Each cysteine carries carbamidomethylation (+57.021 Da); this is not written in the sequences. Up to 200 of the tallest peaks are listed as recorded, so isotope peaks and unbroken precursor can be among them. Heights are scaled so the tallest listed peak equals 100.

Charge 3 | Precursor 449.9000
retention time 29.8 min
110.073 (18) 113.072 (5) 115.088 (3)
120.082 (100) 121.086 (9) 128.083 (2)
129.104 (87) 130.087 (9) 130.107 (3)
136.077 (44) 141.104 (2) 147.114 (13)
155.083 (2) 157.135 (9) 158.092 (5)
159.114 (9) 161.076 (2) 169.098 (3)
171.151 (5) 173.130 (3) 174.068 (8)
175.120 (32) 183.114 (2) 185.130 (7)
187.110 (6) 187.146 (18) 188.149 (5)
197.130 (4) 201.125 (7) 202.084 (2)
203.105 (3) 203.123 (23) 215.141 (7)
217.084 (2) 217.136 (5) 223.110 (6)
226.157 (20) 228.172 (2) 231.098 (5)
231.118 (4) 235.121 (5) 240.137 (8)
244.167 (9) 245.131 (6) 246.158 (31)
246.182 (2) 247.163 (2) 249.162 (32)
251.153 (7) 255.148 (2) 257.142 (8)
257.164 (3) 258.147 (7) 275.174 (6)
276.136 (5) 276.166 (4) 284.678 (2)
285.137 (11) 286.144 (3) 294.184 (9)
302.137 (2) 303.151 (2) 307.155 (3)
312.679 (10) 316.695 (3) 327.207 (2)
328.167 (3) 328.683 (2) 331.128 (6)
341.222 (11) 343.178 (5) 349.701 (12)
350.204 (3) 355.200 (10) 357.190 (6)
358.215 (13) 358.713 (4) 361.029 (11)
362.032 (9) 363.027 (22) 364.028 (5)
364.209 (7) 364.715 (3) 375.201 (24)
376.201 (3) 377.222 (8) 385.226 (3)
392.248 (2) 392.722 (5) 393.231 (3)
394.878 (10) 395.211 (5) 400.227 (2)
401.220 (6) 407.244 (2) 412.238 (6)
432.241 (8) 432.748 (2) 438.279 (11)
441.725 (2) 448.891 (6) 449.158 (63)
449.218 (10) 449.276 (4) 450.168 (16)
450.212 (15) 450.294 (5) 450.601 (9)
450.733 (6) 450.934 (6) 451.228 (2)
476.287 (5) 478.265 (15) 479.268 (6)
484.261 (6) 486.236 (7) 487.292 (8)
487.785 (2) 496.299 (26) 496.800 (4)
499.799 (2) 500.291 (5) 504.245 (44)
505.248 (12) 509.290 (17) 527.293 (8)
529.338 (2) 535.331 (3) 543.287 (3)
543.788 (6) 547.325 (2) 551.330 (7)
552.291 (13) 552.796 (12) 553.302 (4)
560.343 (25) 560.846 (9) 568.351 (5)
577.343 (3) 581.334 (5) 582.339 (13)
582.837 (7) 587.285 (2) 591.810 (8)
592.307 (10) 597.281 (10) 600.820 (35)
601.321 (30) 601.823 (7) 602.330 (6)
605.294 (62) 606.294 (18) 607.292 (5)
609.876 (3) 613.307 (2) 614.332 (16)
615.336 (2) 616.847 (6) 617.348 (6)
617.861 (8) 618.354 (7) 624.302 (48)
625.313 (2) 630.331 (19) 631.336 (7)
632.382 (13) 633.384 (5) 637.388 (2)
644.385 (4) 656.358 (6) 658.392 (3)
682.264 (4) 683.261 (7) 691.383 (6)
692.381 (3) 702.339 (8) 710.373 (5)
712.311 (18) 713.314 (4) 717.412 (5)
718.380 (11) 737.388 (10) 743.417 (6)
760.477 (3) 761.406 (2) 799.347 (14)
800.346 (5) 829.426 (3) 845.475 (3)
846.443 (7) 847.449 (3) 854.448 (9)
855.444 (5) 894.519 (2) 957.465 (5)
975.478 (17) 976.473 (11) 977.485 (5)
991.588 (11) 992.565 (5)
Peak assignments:
  120.082 Imm-F
  121.086 Imm-F 13C
  158.092 y1-NH3+
  175.120 y1+
  217.136 a2+
  245.131 b2+
  246.158 y2+
  247.163 y2+ 13C
  303.151 y5++
  307.155 b5-NH3++
  355.200 int(PKE)
  357.190 y3-H2O+
  375.201 y3+
  376.201 y3+ 13C
  484.261 b4-H2O+
  486.236 y4-H2O+
  504.245 y4+
  505.248 y4+ 13C
  543.287 y9-H2O++
  552.291 y9++
  552.796 y9++ 13C
  553.302 y9++ 13C2
  587.285 y5-H2O+
  591.810 y10-H2O++
  592.307 y10-NH3++
  600.820 y10++
  601.321 y10++ 13C
  601.823 y10++ 13C2
  602.330 y10++ 13C3
  605.294 y5+
  606.294 y5+ 13C
  607.292 y5+ 13C2
  613.307 b5-NH3+
  630.331 b5+
  631.336 b5+ 13C
  718.380 y6+
  743.417 b6+
  846.443 y7+
  847.449 y7+ 13C
  957.465 y8-H2O+
  975.478 y8+
  976.473 y8+ 13C
  977.485 y8+ 13C2
First choice: FPKEQLTEEAR - fairly high, 90%
Elemental formula: C59H94N16O20; Mass error: -3.6 ppm; Backbone bonds with an ion: 10 of 10; Neutral mass: 1346.678 Da

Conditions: Taxonomy: Homo sapiens. The data were collected using HCD fragmentation.